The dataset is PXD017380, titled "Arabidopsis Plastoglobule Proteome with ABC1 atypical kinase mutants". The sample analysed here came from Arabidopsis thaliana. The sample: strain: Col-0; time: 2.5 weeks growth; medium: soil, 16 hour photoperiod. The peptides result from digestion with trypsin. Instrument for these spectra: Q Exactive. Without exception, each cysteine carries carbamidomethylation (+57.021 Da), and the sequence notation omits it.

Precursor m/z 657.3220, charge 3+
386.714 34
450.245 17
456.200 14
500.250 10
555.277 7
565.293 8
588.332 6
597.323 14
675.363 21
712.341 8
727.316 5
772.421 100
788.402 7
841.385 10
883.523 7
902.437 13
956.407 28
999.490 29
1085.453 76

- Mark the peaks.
  y6 588.332, y7 675.363, y8 772.421, y8++ 386.714, y11++ 565.293, b4 450.245, b5 597.323, b6 712.341, b7 841.385, b8 956.407, b9 1085.453, PSGVDV internal 555.277

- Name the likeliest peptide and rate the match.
  1. HNVVFDEDEIPSGVDVAK (firm)

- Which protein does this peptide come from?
  Plastocyanin major isoform, chloroplastic (DRT112, P42699), residues 105 to 122.

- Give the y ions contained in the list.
  y6, y7, y8 and y11.

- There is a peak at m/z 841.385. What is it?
  m/z 841.385 is identified as b7, representing the first 7 residues (HNVVFDE), charge 1+.

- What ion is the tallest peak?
  Peak m/z 772.421 -> y8: the last 8 residues (PSGVDVAK), charge 1+.